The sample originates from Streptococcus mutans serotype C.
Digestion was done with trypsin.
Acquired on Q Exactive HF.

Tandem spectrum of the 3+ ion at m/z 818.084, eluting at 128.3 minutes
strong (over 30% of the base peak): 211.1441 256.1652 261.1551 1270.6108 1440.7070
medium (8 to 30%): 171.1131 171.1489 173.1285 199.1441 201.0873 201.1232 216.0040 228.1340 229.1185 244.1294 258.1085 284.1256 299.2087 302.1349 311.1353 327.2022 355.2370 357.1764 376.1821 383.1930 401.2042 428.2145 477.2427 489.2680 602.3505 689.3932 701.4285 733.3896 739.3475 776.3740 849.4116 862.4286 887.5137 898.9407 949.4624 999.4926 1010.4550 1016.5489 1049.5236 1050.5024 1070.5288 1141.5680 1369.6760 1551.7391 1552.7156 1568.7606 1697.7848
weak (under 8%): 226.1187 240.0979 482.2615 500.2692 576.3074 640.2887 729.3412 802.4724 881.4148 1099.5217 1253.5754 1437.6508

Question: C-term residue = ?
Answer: K, that is, lysine.

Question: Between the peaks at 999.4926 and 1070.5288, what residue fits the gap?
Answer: Difference 71.0362, in line with alanine (A) (residue mass 71.0371).

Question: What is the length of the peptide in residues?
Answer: The peptide is 23 residues long.

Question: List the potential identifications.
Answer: GVVVAETVEQAVEAAHEMLLDNK
Confidence in the match: 99%

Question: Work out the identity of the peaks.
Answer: internal VA 171.1131, internal VV-CO 171.1489, internal TV-CO 173.1285, internal VV 199.1441, internal AE 201.0873, internal TV 201.1232, internal VE 229.1185, internal EQ-H2O 240.0979, y2-NH3 244.1294, b3 256.1652, internal EQ 258.1085, y2 261.1551, internal AET-H2O 284.1256, internal AET 302.1349, b4 355.2370, internal VEQ 357.1764, y3 376.1821, internal VAET 401.2042, internal VEQA 428.2145, y4 489.2680, y5 602.3505, y6 733.3896, y14-NH3 2+ 776.3740, y15 2+ 849.4116, y7 862.4286, y16 2+ 898.9407, y17 2+ 949.4624, y8 999.4926, y19 2+ 1049.5236, y9 1070.5288, y10 1141.5680, y11-NH3 1253.5754, y11 1270.6108, y12 1369.6760, y13 1440.7070, y14-NH3 1551.7391, y14 1568.7606